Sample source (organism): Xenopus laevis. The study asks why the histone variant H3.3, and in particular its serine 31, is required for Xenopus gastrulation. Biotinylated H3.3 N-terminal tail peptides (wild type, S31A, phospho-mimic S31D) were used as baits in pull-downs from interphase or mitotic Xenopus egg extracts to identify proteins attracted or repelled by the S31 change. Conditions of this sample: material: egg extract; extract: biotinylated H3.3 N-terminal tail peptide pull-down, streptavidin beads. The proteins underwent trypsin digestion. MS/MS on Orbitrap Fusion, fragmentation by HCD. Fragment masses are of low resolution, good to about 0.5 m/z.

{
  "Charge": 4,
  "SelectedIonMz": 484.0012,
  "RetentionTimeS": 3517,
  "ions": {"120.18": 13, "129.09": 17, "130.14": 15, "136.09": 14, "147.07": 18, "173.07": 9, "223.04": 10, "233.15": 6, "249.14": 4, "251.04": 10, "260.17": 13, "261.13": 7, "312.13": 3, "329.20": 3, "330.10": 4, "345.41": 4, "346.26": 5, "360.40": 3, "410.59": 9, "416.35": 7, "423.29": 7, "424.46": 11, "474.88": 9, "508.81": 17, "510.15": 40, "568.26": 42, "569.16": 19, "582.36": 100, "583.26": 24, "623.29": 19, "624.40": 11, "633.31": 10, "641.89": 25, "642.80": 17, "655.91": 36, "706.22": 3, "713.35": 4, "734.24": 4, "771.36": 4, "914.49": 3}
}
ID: RYEGGREVSEFLSYLK
Match confidence: 0.99
Other candidates: n/a
PTMs: none
Molecular formula: C87H133N23O27
Calculated mass: 1931.9741 Da
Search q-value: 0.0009
Protein match: Protein disulfide-isomerase (pdia3.S, Q7ZWU3)
Measured neutral mass: 1931.976 Da
Order taken from the database: R1-R6, E7-E10
Ions assigned: 120.18 imm F, 129.09 a1 or y1-H2O, 136.09 imm Y, 147.07 y1, 260.17 y2, 312.13 y5²⁺, 360.40 b6²⁺, 423.29 y3, 508.81 b9-H2O²⁺, 510.15 y4, 582.36 b10²⁺, 623.29 y5, 655.91 b11²⁺